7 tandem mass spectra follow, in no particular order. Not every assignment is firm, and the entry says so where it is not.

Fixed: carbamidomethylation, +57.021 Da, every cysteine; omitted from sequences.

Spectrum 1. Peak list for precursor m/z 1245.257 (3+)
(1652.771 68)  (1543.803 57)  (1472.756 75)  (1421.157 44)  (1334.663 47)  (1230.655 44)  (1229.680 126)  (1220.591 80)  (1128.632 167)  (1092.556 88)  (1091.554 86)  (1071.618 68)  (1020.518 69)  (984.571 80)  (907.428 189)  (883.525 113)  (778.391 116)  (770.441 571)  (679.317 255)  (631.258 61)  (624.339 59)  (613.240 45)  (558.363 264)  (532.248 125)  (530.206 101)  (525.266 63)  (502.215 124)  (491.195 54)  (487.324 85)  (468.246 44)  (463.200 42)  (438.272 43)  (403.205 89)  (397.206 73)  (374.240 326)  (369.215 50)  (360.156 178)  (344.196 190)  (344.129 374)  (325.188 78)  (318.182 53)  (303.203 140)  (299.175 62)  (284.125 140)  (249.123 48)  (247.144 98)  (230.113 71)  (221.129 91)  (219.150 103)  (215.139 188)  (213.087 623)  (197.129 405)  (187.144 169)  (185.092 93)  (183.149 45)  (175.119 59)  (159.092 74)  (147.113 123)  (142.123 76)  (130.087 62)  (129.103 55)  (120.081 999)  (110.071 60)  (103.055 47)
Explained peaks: 147.113 -> y1, 303.203 -> y3, 374.240 -> y4, 487.324 -> y5, 558.363 -> y6, 770.441 -> y8, 883.525 -> y9, 984.571 -> y10, 1071.618 -> y11, 1128.632 -> y12, 1229.680 -> y13, 1472.756 -> y15, 1543.803 -> y16, 215.139 -> b2, 129.103 -> y1-H2O, 130.087 -> y1-NH3, 197.129 -> b2-H2O, 344.196 -> b3-H2O, 187.144 -> a2, 185.092 -> internal PD-CO, 213.087 -> internal PD, 221.129 -> internal TF-CO, 249.123 -> internal TF, 284.125 -> internal PDA, 325.188 -> internal PLN, 344.129 -> internal PDM, 360.156 -> internal FPD, 397.206 -> internal LPDA, 438.272 -> internal PLNL, 468.246 -> internal PDAIA, 491.195 -> internal FPDM, 525.266 -> internal PDAIAG, 530.206 -> internal PDMW, 631.258 -> internal PDMWT, 110.071 -> immonium H, 120.081 -> immonium F, 159.092 -> immonium W
Interpretation: ITFPDMWTNTCCSHPLNLANETGSTLPDAIAGVK with an M+2 precursor, probability 80%; anything else, probability 20%

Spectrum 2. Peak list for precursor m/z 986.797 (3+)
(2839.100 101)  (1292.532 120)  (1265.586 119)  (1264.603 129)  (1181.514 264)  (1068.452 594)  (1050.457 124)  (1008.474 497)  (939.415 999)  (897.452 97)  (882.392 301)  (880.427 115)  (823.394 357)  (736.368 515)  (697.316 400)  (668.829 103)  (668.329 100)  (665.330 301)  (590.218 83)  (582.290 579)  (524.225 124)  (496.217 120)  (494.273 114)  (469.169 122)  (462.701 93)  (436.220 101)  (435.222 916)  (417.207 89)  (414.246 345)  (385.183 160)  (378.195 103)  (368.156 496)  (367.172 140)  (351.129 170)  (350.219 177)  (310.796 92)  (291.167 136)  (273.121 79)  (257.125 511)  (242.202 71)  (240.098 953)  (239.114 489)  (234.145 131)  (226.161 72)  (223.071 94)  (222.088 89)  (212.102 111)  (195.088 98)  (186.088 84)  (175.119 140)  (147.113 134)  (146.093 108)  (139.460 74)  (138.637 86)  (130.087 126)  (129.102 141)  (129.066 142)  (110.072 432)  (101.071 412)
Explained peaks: 147.113 -> y1, 234.145 -> y2, 291.167 -> y3, 378.195 -> y4, 435.222 -> y5, 582.290 -> y6, 697.316 -> y7, 882.392 -> y9, 939.415 -> y10, 1068.452 -> y11, 350.219 -> b3, 494.273 -> b5, 665.330 -> b8, 736.368 -> b9, 823.394 -> b10, 880.427 -> b11, 1008.474 -> b12, 1264.603 -> b14, 129.102 -> y1-H2O, 130.087 -> y1-NH3, 417.207 -> y5-H2O, 1050.457 -> y11-H2O, 129.066 -> internal GA, 186.088 -> internal GQ, 195.088 -> internal HG, 257.125 -> internal QQ, 273.121 -> internal SGQ, 385.183 -> internal QQQ, 101.071 -> immonium Q, 110.072 -> immonium H
Interpretation: VIHGSGGGASGQQQQQQQLEGGQDFGSGSK with an M+1 precursor, probability 90%
Theoretical neutral mass: 2956.3660 Da
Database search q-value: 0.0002

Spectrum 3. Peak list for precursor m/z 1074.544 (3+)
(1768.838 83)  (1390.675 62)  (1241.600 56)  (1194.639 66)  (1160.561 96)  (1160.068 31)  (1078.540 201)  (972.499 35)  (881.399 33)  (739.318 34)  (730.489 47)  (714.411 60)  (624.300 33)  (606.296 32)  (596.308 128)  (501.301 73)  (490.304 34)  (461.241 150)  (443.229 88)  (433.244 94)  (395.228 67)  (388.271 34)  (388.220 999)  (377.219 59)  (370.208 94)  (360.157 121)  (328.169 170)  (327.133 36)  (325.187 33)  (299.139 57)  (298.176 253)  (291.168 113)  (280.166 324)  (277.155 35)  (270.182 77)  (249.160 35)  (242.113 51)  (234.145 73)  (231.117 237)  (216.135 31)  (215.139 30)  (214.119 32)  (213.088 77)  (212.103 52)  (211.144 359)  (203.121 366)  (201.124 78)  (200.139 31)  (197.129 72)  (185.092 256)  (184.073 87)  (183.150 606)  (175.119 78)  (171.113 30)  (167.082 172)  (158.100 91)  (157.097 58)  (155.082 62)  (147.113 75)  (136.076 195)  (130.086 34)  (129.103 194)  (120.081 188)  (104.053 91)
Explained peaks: 147.113 -> y1, 234.145 -> y2, 291.168 -> y3, 388.220 -> y4, 501.301 -> y5, 714.411 -> y7, 972.499 -> y18 2+, 1078.540 -> y20 2+, 1160.068 -> y21 2+, 1241.600 -> y22 2+, 231.117 -> b2, 328.169 -> b3, 1160.561 -> b20 2+, 129.103 -> y1-H2O, 130.086 -> y1-NH3, 216.135 -> y2-H2O, 370.208 -> y4-H2O, 203.121 -> a2, 155.082 -> internal PG, 157.097 -> internal PS-CO, 167.082 -> internal PS-H2O, 183.150 -> internal PL-CO, 185.092 -> internal PS, 197.129 -> internal VP, 201.124 -> internal SI, 211.144 -> internal PL, 213.088 -> internal PD, 214.119 -> internal NV, 242.113 -> internal PGS, 249.160 -> internal IY-CO, 277.155 -> internal IY, 280.166 -> internal LPS-H2O, 298.176 -> internal LPS, 299.139 -> internal YY-CO, 327.133 -> internal YY, 360.157 -> internal PDF, 395.228 -> internal PLPS, 461.241 -> internal PSIY, 624.300 -> internal PSIYY, 104.053 -> immonium M, 120.081 -> immonium F, 136.076 -> immonium Y
Interpretation: MVPLPSIYYPDFIAANQENRADNVLPGSK with an M+2 precursor, probability 90%
Theoretical neutral mass: 3218.6070 Da
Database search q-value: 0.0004

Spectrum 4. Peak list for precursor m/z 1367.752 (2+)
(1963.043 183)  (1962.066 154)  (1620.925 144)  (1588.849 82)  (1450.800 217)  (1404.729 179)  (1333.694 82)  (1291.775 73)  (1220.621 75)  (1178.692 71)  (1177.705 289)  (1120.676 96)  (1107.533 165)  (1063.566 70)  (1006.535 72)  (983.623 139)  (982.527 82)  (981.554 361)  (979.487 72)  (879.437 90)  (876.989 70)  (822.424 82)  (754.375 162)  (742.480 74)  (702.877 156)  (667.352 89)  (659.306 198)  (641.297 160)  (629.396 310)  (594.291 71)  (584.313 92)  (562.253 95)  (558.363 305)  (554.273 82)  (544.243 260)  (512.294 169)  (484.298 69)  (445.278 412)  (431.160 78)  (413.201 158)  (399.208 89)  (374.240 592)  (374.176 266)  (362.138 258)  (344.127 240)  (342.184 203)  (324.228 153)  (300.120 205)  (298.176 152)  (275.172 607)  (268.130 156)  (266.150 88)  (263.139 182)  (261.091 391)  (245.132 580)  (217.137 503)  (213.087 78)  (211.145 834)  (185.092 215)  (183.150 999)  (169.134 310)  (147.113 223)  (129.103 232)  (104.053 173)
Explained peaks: 147.113 -> y1, 275.172 -> y3, 374.240 -> y4, 445.278 -> y5, 558.363 -> y6, 629.396 -> y7, 742.480 -> y8, 983.623 -> y10, 1120.676 -> y11, 1177.705 -> y12, 1450.800 -> y14, 1620.925 -> y16, 981.554 -> y19 2+, 245.132 -> b2, 374.176 -> b3, 562.253 -> b5, 659.306 -> b6, 982.527 -> b9, 129.103 -> y1-H2O, 544.243 -> b5-H2O, 641.297 -> b6-H2O, 754.375 -> b7-H2O, 217.137 -> a2, 183.150 -> internal PI-CO, 185.092 -> internal SP, 211.145 -> internal PI, 261.091 -> internal ME, 298.176 -> internal SPI, 324.228 -> internal IPI, 342.184 -> internal PIM, 344.127 -> internal MET-H2O, 362.138 -> internal MET, 399.208 -> internal PIMG, 104.053 -> immonium M
Interpretation: LMETSPIPIMGICLGHQLLALAVGAK with an M+1 precursor, probability 99%
Theoretical neutral mass: 2732.4791 Da
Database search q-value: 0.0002

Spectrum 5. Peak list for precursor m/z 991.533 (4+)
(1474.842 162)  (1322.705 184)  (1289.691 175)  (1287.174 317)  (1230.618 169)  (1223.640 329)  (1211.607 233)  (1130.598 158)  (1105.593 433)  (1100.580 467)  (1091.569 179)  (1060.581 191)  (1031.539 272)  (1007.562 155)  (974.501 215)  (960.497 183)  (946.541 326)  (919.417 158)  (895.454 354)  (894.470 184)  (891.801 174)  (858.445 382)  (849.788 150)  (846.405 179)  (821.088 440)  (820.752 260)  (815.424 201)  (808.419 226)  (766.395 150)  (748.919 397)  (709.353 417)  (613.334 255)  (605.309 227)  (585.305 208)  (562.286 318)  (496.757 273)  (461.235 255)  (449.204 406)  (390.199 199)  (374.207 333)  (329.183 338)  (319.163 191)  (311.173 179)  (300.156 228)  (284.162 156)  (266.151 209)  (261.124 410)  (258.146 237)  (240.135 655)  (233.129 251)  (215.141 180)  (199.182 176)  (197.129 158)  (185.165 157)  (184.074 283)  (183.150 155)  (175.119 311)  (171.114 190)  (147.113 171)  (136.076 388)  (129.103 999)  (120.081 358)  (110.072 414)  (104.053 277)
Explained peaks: 147.113 -> y1, 319.163 -> y3, 390.199 -> y4, 461.235 -> y5, 562.286 -> y6, 709.353 -> y7, 808.419 -> y8, 895.454 -> y9, 496.757 -> y10 2+, 1105.593 -> y11, 1289.691 -> y13, 258.146 -> b2, 329.183 -> b3, 1100.580 -> b21 2+, 766.395 -> b22 3+, 1230.618 -> b23 2+, 820.752 -> b23 3+, 1287.174 -> b24 2+, 858.445 -> b24 3+, 129.103 -> y1-H2O, 974.501 -> y10-H2O, 240.135 -> b2-H2O, 311.173 -> b3-H2O, 1091.569 -> b21-H2O 2+, 171.114 -> internal VA, 233.129 -> internal PY-CO, 261.124 -> internal PY, 266.151 -> internal PSV-H2O, 284.162 -> internal PSV, 374.207 -> internal PYL, 110.072 -> immonium H, 120.081 -> immonium F, 136.076 -> immonium Y, 821.088 -> b23 3+ 13C
Interpretation: EKALSAIQAIAQHSEVSAHVEPYLVALLPSVFTAAGDK with an M+2 precursor, probability 90%
Theoretical neutral mass: 3960.0997 Da
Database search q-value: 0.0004

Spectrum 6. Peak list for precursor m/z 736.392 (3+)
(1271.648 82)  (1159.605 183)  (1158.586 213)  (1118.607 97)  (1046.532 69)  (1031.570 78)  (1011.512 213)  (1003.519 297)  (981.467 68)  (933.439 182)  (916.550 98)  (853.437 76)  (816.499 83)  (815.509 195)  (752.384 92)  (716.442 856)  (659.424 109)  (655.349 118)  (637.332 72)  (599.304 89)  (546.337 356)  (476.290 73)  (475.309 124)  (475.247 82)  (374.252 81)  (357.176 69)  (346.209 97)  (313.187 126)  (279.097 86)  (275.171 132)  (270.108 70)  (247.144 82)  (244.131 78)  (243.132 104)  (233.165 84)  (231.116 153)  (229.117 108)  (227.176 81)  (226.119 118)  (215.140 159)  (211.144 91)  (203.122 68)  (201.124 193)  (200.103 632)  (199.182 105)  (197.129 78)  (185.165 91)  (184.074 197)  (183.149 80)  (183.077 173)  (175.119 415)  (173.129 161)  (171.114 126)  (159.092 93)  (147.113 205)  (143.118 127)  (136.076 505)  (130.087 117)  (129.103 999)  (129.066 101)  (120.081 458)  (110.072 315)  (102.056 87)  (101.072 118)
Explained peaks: 175.119 -> y1, 374.252 -> y3, 546.337 -> y5, 659.424 -> y6, 716.442 -> y7, 815.509 -> y8, 916.550 -> y9, 1031.570 -> y10, 655.349 -> b5, 933.439 -> b7, 1046.532 -> b8, 637.332 -> b5-H2O, 226.119 -> internal ATA-H2O, 244.131 -> internal ATA, 357.176 -> internal DLGA, 136.076 -> immonium Y
Interpretation: KYYSIYDLGADTVGIATAKR with an M+2 precursor, probability 99%
Theoretical neutral mass: 2204.1477 Da
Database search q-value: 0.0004

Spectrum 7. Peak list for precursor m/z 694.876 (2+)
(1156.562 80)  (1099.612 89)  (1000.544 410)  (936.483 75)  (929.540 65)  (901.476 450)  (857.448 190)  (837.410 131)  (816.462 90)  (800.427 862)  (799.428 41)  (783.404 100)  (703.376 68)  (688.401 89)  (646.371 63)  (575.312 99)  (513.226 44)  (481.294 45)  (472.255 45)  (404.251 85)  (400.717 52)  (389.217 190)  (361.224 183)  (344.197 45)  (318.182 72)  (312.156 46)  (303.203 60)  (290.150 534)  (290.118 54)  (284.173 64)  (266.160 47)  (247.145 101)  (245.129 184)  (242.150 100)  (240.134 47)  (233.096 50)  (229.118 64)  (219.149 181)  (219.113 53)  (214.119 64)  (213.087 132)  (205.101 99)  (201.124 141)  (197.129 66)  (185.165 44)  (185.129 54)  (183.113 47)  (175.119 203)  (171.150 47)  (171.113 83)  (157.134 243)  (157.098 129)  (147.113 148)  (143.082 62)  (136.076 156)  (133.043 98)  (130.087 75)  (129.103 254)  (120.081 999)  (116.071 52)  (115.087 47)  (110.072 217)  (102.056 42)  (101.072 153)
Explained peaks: 175.119 -> y1, 703.376 -> y6, 800.427 -> y7, 400.717 -> y7 2+, 901.476 -> y8, 1000.544 -> y9, 1099.612 -> y10, 143.082 -> b2, 290.150 -> b3, 389.217 -> b4, 783.404 -> y7-NH3, 115.087 -> a2, 361.224 -> a4, 183.113 -> internal VT-H2O, 201.124 -> internal VT, 219.113 -> internal AF, 219.149 -> internal FV-CO, 242.150 -> internal QI, 247.145 -> internal FV, 318.182 -> internal AFV, 101.072 -> immonium Q, 120.081 -> immonium F
Interpretation: AAFVVTPGSE(+14.02)QIR, probability 85%; anything else, probability 15%
Theoretical neutral mass: 1387.7460 Da
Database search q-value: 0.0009

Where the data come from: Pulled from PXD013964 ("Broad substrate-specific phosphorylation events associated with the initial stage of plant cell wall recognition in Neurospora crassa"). The sample material stems from Neurospora crassa. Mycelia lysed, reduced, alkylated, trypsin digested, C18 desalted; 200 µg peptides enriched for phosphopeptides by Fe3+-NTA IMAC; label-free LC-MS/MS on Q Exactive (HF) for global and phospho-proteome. Experimental condition: strain: FGSC 2489; genotype: wild type; medium: Vogel's salts, pre-grown on 2% sucrose; treatment: D-galacturonic acid + L-rhamnose; dose: 1 mM each; time: 2 minute. Digestion protease: trypsin.